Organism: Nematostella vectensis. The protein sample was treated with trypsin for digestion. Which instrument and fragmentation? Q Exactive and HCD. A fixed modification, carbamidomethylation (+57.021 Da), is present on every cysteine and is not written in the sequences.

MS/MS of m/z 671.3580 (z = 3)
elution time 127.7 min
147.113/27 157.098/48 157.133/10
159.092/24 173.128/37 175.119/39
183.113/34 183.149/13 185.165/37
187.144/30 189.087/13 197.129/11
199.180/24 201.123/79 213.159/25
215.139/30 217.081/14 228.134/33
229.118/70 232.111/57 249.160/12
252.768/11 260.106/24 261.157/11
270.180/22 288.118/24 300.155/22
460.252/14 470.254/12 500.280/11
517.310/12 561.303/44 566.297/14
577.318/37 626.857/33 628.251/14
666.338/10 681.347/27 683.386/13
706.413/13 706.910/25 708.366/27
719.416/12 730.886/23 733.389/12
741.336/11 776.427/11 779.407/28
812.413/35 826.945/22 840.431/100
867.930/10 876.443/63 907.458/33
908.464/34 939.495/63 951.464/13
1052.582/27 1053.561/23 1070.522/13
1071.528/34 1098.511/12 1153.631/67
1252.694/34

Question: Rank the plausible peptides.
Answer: IDMTDALVTLVGEHSVVGR
Assignment confidence: very strong, 99%

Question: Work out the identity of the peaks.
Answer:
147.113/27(none) 157.098/48(none) 157.133/10(none)
159.092/24(none) 173.128/37(none) 175.119/39(y1)
183.113/34(none) 183.149/13(none) 185.165/37(none)
187.144/30(none) 189.087/13(none) 197.129/11(none)
199.180/24(none) 201.123/79(a2) 213.159/25(none)
215.139/30(none) 217.081/14(none) 228.134/33(none)
229.118/70(b2) 232.111/57(none) 249.160/12(none)
252.768/11(none) 260.106/24(none) 261.157/11(none)
270.180/22(internal-LVG) 288.118/24(internal-TDA) 300.155/22(internal-DAL)
460.252/14(none) 470.254/12(y9^2) 500.280/11(y5-NH3)
517.310/12(y5) 561.303/44(none) 566.297/14(none)
577.318/37(y11^2) 626.857/33(y12^2) 628.251/14(none)
666.338/10(none) 681.347/27(none) 683.386/13(y13^2)
706.413/13(none) 706.910/25(none) 708.366/27(none)
719.416/12(none) 730.886/23(none) 733.389/12(none)
741.336/11(none) 776.427/11(y15^2) 779.407/28(none)
812.413/35(none) 826.945/22(y16^2) 840.431/100(y8)
867.930/10(none) 876.443/63(none) 907.458/33(none)
908.464/34(none) 939.495/63(y9) 951.464/13(none)
1052.582/27(y10) 1053.561/23(none) 1070.522/13(none)
1071.528/34(none) 1098.511/12(none) 1153.631/67(y11)
1252.694/34(y12)

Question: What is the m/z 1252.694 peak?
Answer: The peak at m/z 1252.694 is assigned to y12, which represents the last 12 residues (VTLVGEHSVVGR), charge 1+.